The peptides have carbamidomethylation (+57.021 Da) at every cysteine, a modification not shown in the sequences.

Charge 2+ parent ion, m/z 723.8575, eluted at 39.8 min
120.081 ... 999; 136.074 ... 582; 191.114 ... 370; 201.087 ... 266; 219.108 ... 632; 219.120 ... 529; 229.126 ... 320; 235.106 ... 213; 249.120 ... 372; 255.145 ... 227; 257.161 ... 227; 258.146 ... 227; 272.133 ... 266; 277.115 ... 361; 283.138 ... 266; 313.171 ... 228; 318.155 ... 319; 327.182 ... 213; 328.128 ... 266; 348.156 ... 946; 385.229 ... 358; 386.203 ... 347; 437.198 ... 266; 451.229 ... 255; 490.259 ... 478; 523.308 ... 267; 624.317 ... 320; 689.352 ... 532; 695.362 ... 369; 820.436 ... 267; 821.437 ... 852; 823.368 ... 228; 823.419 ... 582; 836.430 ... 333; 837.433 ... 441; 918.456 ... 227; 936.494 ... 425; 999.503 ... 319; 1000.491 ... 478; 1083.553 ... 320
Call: EFSFIQATPHNR [highly likely, 95%]
PTMs: none | Formula: C65H95N19O19 | Share of listed intensity explained: 26% | Bond coverage: 6 of 11 | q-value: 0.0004 | Measured neutral mass: 1445.700 Da | Stretches of unproven order: E1-F2, T8-R12
Interpreted peaks: immonium F = 120.081; a2 = 249.120; y2-NH3 = 272.133; b2 = 277.115; y5 = 624.317; y6 = 695.362; y7 = 823.419; y8 = 936.494; y9 = 1083.553

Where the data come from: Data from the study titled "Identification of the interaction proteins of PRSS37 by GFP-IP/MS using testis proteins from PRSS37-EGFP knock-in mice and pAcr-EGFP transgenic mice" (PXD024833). Sample organism: Mus musculus. The sample: material: testis; genotype: pAcr-EGFP transgenic; extract: anti-GFP immunoprecipitation. Protease used: trypsin. Measurements were performed with TripleTOF 5600 as the instrument.